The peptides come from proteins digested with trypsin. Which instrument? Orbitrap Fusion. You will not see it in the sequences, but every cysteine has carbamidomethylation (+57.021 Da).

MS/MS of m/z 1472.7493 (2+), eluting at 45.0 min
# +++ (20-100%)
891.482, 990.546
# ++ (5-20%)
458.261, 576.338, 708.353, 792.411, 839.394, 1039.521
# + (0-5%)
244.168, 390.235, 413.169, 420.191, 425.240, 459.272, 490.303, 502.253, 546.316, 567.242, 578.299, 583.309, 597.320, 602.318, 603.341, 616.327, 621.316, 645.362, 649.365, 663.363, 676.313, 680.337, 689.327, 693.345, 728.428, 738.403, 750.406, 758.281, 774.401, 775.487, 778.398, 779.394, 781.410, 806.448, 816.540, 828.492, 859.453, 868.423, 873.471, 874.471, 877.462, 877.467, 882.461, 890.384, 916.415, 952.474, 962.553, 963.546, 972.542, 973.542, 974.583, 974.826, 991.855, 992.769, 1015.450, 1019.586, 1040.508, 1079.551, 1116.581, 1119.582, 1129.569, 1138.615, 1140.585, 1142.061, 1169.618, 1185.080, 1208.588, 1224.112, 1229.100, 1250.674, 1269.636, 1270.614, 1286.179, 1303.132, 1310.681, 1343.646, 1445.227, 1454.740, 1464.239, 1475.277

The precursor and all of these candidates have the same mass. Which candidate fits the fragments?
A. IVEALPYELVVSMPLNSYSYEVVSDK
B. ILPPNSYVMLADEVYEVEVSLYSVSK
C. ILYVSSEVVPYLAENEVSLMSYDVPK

Which one? C, ILYVSSEVVPYLAENEVSLMSYDVPK.

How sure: 0.99
Ion assignments: 990.546 b9; 891.482 b8; 708.353 y6; 1039.521 y9; 792.411 b7; 839.394 y7; 458.261 y4; 576.338 b5; 774.401 b7-H2O; 663.363 b6; 645.362 b6-H2O; 1250.674 b11; 972.542 b9-H2O; 1464.239 parent-NH3 2+; 390.235 b3; 873.471 b8-H2O; 621.316 y5; 425.240 int(EVVP); 244.168 y2; 962.553 a9; 1185.080 y21 2+; 1269.636 y23-NH3 2+; 952.474 y8